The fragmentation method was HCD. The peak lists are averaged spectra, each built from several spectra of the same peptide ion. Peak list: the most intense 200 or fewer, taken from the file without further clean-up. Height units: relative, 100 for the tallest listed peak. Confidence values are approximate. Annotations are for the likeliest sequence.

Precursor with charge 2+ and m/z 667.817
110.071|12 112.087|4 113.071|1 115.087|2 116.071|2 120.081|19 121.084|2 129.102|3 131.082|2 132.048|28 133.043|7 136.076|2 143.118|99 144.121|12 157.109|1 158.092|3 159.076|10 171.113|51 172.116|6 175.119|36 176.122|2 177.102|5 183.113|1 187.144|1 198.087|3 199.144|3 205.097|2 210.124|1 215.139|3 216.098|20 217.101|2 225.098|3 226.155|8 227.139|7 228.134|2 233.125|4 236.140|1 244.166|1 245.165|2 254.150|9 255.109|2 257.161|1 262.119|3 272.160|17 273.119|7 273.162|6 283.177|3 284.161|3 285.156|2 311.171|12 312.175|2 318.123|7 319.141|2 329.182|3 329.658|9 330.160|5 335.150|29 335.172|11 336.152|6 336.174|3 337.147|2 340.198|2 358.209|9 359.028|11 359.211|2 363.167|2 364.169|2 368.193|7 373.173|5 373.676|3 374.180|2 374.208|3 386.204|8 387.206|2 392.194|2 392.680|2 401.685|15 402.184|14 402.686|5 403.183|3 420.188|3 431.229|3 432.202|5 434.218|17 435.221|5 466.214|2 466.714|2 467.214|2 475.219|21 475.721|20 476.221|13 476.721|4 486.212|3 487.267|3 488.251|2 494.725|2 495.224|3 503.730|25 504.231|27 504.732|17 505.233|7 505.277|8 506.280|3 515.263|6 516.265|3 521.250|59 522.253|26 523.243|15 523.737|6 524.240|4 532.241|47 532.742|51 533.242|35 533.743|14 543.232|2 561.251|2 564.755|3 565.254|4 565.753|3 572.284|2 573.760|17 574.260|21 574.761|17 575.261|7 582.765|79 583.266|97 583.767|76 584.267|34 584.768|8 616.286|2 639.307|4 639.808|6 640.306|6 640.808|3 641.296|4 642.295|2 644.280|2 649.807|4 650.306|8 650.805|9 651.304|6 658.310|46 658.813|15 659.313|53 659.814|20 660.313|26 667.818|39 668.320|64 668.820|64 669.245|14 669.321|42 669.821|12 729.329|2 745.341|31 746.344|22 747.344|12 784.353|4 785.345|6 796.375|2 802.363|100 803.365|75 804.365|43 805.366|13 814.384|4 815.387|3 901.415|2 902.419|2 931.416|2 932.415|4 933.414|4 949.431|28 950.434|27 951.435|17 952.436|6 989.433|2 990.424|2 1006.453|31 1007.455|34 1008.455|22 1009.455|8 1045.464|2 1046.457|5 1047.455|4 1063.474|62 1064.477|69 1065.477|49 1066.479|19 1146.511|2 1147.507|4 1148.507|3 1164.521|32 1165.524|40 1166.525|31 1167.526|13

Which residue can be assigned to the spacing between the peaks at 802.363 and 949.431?
The spacing comes out at 147.068. That corresponds to phenylalanine (F), residue mass 147.068.

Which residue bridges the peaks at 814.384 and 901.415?
Gap: 87.031 | Match: serine (S) | Residue mass: 87.032

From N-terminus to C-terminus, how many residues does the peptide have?
Residue count: 13.

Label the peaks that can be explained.
175.119 y1; 335.150 y2; 434.218 y3; 521.250 y4; 658.310 y5; 745.341 y6; 373.173 y6^2+; 802.363 y7; 401.685 y7^2+; 949.431 y8; 475.219 y8^2+; 1006.453 y9; 503.730 y9^2+; 1063.474 y10; 532.241 y10^2+; 1164.521 y11; 582.765 y11^2+; 639.307 y12^2+; 171.113 b2; 272.160 b3; 329.182 b4; 386.204 b5; 814.384 b9; 901.415 b10; 157.109 y1-H2O; 158.092 y1-NH3; 318.123 y2-NH3; 784.353 y7-H2O; 392.680 y7-H2O^2+; 931.416 y8-H2O; 466.214 y8-H2O^2+; 989.433 y9-NH3; 494.725 y9-H2O^2+; 1045.464 y10-H2O; 1046.457 y10-NH3; 1146.511 y11-H2O; 573.760 y11-H2O^2+; 254.150 b3-H2O; 311.171 b4-H2O; 368.193 b5-H2O; 515.263 b6-H2O; 572.284 b7-H2O; 796.375 b9-H2O; 143.118 a2; 244.166 a3; 358.209 a5; 667.818 parent^2+; 131.082 int(TG-CO); 159.076 int(TG); 177.102 int(GF-CO); 187.144 int(LT-CO); 198.087 int(TGG-H2O); 205.097 int(GF); 215.139 int(LT); 216.098 int(TGG); 225.098 int(SH); 262.119 int(GGF); 319.141 int(GGFG); 363.167 int(TGGF); 110.071 Imm-H; 112.087 Imm-R-NH3; 120.081 Imm-F; 133.043 Imm-C(cam); 121.084 Imm-F isotope; 144.121 a2 isotope; 172.116 b2 isotope; 176.122 y1 isotope; 217.101 int(TGG) isotope; 273.162 b3 isotope; 312.175 b4-H2O isotope; 336.152 y2 isotope; 359.211 a5 isotope; 373.676 y6^2+ isotope; 374.180 y6^2+ 2nd isotope; 387.206 b5 isotope; 402.184 y7^2+ isotope; 402.686 y7^2+ 2nd isotope; 403.183 y7^2+ 3rd isotope; 435.221 y3 isotope; 466.714 y8-H2O^2+ isotope; 467.214 y8-H2O^2+ 2nd isotope; 475.721 y8^2+ isotope; 476.221 y8^2+ 2nd isotope; 476.721 y8^2+ 3rd isotope; 504.231 y9^2+ isotope; 504.732 y9^2+ 2nd isotope; 505.233 y9^2+ 3rd isotope; 516.265 b6-H2O isotope; 522.253 y4 isotope; 532.742 y10^2+ isotope; 533.242 y10^2+ 2nd isotope; 533.743 y10^2+ 3rd isotope; 574.260 y11-H2O^2+ isotope; 574.761 y11-H2O^2+ 2nd isotope; 575.261 y11-H2O^2+ 3rd isotope; 583.266 y11^2+ isotope; 583.767 y11^2+ 2nd isotope; 584.267 y11^2+ 3rd isotope; 639.808 y12^2+ isotope; 640.306 y12^2+ 2nd isotope; 640.808 y12^2+ 3rd isotope; 746.344 y6 isotope; 747.344 y6 2nd isotope; 803.365 y7 isotope; 804.365 y7 2nd isotope; 805.366 y7 3rd isotope; 815.387 b9 isotope; 902.419 b10 isotope; 950.434 y8 isotope; 951.435 y8 2nd isotope; 952.436 y8 3rd isotope; 1007.455 y9 isotope; 1008.455 y9 2nd isotope; 1009.455 y9 3rd isotope; 1047.455 y10-NH3 isotope; 1064.477 y10 isotope; 1065.477 y10 2nd isotope; 1066.479 y10 3rd isotope; 1165.524 y11 isotope; 1166.525 y11 2nd isotope; 1167.526 y11 3rd isotope

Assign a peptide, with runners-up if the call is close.
#1 GLTGGFGSHSVC[Carbamidomethyl]R	0.99

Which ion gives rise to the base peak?
The ion observed at m/z 802.363 is y7. It represents the last 7 residues (GSHSVCR), charge 1+.

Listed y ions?
y1, y2, y3, y4, y5, y6, y7, y8, y9, y10, y11 and y12.

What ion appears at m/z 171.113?
m/z 171.113 = b2; the first 2 residues (GL), charge 1+.

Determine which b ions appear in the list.
b2, b3, b4, b5, b9 and b10.